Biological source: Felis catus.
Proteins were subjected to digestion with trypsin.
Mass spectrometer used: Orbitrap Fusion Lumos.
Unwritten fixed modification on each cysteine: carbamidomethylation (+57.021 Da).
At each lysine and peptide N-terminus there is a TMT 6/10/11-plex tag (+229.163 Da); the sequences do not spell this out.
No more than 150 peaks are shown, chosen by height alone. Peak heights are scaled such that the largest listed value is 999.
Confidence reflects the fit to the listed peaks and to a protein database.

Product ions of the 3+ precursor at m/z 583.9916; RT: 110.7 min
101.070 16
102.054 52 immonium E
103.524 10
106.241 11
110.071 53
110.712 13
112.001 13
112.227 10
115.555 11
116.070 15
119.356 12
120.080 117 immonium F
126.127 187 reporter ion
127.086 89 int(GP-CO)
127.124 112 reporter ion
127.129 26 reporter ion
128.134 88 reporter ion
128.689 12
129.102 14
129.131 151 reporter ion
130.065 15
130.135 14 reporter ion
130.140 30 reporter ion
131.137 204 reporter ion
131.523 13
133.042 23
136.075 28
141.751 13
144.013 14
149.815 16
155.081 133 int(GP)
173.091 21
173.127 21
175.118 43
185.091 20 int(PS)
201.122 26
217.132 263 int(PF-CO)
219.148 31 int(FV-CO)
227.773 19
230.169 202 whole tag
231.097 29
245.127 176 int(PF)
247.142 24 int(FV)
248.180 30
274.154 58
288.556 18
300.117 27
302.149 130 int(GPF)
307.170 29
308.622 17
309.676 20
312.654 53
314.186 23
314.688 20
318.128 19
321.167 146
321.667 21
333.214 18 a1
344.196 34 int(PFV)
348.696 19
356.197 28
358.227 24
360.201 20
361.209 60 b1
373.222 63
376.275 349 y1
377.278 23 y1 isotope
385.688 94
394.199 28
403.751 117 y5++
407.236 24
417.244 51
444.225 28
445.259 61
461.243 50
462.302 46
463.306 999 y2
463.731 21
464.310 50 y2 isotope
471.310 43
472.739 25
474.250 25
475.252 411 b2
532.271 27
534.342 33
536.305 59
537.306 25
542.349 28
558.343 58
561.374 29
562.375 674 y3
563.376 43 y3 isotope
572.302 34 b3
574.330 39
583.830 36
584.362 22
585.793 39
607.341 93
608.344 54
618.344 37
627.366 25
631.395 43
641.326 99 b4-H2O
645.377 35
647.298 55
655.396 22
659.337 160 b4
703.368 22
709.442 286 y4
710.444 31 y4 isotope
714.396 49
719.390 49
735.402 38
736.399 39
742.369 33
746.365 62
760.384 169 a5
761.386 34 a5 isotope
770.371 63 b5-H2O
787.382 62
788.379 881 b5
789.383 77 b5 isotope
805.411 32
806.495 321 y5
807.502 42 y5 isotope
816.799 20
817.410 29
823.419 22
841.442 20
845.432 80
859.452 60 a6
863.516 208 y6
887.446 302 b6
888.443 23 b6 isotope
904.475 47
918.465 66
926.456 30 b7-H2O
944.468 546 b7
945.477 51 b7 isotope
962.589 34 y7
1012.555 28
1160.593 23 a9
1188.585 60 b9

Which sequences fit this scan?
1. MNPSEVGPFVSK (firm)

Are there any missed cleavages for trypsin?
No missed sites.

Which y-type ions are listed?
y1, y2, y3, y4, y5, y6 and y7.